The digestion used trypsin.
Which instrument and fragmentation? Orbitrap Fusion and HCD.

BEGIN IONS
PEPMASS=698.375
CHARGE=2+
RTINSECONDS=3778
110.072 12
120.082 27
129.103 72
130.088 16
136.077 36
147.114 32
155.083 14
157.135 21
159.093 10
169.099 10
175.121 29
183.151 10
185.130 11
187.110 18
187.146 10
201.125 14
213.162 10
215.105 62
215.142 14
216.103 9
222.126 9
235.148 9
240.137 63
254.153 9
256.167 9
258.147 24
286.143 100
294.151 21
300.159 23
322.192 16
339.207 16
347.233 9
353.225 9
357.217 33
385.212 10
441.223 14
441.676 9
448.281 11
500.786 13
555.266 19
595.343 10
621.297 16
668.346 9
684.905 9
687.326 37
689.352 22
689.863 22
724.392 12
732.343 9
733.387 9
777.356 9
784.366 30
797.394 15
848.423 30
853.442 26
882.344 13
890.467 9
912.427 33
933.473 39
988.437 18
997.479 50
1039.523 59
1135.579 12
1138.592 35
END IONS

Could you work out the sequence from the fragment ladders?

The 2+ precursor ion, m/z 698.375, has neutral mass 1394.735 Da.

y ions, from the C-terminus, starting at water plus a proton (19.018):
y1 147.114: +128.096 = K
y3 347.233: +200.119 = perhaps L/I + S, or T + V (order unknown)
y4 448.281: +101.048 = T
y5 595.343: +147.062 = F
y6 724.392: +129.049 = E
y7 853.442: +129.050 = E
y8 1039.523: +186.081 = W
y9 1138.592: +99.069 = V
From the last y ion to the intact peptide (MH+): 257.15 = perhaps E + K, or R + T (order unknown)

The b series is read from the N-terminus and starts from a proton (1.007):
b2 258.147: +257.140 = perhaps E + K, or R + T (order unknown)
b3 357.217: +99.070 = V

These singly charged ions give only part of the sequence: [gap 257.140]VWEEFT[gap 200.119]K.

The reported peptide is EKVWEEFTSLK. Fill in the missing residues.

EK weighs 257.138, for the gap of 257.140.
SL weighs 200.116, for the gap of 200.119.
Calculated mass 1394.708 Da; observed 1394.735 Da.

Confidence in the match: 0.90
Explained peaks: {"120.08": "immonium F", "129.10": "y1-H2O", "130.09": "y1-NH3", "147.11": "y1", "159.09": "immonium W", "240.14": "b2-H2O", "258.15": "b2", "339.21": "b3-H2O", "347.23": "y3", "357.22": "b3", "448.28": "y4", "595.34": "y5", "689.86": "prec-NH3 2+", "724.39": "y6", "784.37": "b6-NH3", "853.44": "y7", "1039.52": "y8", "1138.59": "y9"}